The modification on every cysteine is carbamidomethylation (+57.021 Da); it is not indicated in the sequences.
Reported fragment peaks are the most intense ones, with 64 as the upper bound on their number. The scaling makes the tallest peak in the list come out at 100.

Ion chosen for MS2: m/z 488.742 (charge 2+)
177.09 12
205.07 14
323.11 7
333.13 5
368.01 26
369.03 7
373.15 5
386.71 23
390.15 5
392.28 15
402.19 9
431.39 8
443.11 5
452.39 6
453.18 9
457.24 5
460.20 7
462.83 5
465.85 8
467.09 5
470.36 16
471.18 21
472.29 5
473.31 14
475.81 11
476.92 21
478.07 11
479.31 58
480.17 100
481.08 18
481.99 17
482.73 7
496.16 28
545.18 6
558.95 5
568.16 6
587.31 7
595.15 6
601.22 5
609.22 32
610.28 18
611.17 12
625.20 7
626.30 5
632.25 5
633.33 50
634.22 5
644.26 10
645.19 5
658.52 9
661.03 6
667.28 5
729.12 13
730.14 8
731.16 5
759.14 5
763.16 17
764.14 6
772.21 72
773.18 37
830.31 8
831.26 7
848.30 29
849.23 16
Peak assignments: y3 = 333.13; y4 = 496.16; y5 = 609.22; y6 = 772.21; y6++ = 386.71; y7++ = 460.20; b2 = 205.07; b3 = 368.01; b5 = 644.26; b6 = 759.14; b7 = 830.31; a2 = 177.09; a4 = 453.18; precursor-H2O++ = 479.31; b3 13C = 369.03; b5 13C = 645.19; y6 13C = 773.18
Best match: GFYLYDAK
Estimated confidence: 0.99
Formula: C48H65N9O13 | Calculated monoisotopic mass: 975.4702 Da | Matched intensity: 38% | Bonds covered: 7 of 7 | Protein's organism: Ceratopteris richardii | Measured neutral mass: 975.469 Da | Residues the ladder does not order: none

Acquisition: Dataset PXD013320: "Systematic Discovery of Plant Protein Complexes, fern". Organism of origin: Ceratopteris richardii. Sample conditions: run type: fraction series; material: frond extract; extract: native extract, size exclusion chromatography. Digestion of the proteins employed trypsin. Measurements were performed with Orbitrap Fusion as the instrument. Fragment m/z values are accurate only to about 0.5.